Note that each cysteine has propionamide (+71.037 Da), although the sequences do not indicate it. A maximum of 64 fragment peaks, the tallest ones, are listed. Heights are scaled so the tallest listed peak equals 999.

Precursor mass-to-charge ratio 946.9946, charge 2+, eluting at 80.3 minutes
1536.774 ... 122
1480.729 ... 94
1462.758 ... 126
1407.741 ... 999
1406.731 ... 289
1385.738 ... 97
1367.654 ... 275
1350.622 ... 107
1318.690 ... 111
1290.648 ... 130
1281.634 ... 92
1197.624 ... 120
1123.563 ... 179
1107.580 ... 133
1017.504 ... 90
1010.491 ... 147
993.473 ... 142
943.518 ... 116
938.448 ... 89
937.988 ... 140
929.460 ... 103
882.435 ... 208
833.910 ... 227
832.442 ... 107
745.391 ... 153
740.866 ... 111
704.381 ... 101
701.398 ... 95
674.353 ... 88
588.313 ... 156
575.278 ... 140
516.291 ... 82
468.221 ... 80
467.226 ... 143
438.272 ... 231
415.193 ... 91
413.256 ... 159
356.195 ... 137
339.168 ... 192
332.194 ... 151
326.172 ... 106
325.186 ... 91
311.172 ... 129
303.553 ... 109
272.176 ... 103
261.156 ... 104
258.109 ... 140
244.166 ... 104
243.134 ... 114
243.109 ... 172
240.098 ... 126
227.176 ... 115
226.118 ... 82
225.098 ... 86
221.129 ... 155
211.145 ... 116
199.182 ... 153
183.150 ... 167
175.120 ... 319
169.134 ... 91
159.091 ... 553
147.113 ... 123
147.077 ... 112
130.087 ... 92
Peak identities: [(147.113, "y1"), (261.156, "y2"), (332.194, "y3"), (575.278, "y5"), (674.353, "y6"), (745.391, "y7"), (882.435, "y8"), (1010.491, "y9"), (1123.563, "y10"), (1367.654, "y12"), (1480.729, "y13"), (740.866, "y13(2+)"), (833.910, "y14(2+)"), (227.176, "b2"), (413.256, "b3"), (1318.690, "b11"), (130.087, "y1-17"), (993.473, "y9-17"), (1350.622, "y12-17"), (1462.758, "y13-18"), (199.182, "a2"), (937.988, "p-18(2+)"), (159.091, "Imm-W")]
Suggested sequence: ILWLDEIQHAVNEANK - near certain, 99%
Molecular formula: C85H133N23O26
Monoisotopic mass: 1891.9792 Da
Mass error: -2.4 ppm
Backbone bonds with an ion: 12 of 15
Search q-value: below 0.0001
From protein: IQ motif containing GTPase activating protein 2 (IQGAP2, A0AAA9TLU6)
Protein positions: 519-534
Residues the ladder does not order: D5-E6, N12-E13

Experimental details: Species sampled: Bos taurus. Proteins were subjected to digestion with trypsin. Measured on Q Exactive HF.